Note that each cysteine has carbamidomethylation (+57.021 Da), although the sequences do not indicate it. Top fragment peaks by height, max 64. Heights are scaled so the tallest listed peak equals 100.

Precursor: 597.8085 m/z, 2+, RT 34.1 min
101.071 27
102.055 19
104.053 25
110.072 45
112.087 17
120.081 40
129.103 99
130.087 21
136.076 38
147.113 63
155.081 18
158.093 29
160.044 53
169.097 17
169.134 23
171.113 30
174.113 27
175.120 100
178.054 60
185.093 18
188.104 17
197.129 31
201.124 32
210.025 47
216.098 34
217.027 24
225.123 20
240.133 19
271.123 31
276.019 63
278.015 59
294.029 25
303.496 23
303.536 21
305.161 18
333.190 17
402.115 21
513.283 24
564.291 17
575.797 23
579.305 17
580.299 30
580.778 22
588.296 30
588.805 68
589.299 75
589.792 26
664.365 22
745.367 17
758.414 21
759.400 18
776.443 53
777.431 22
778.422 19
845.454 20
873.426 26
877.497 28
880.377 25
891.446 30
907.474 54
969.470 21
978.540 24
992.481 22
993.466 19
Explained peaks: 175.120 [y1 +R], 564.291 [y4 +NQF], 778.422 [y6 +TI], 907.474 [y7 +E], 745.367 [b6], 873.426 [b7 +Q], 158.093 [y1-NH3], 305.161 [y2-NH3], 271.123 [b2-NH3], 588.805 [precursor-H2O 2+], 589.299 [precursor-NH3 2+], 101.071 [immonium Q], 102.055 [immonium E], 104.053 [immonium M], 112.087 [immonium R-NH3], 120.081 [immonium F]
Candidate sequences:
  MRETINQFR: 99%
Chemical formula: C50H83N17O15S
Monoisotopic mass: 1193.5975 Da
Precursor mass error: +4.1 ppm
Intensity explained: 29%
Bonds covered: 6 of 8
From protein: Toxic anion resistance protein (KB449_22275, A0ABT6TN04)
Observed mass: 1193.602 Da

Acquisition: In terms of species, the sample is from Cohnella sp. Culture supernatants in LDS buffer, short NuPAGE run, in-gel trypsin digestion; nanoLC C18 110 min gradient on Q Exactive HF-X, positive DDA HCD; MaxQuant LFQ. Recorded for this sample: strain: 56 VKM B-36720; genome: JAZDQE000000000; material: culture supernatant (secretome); extract: in-gel tryptic digest. Proteins were subjected to digestion with trypsin. Ions fragmented via HCD.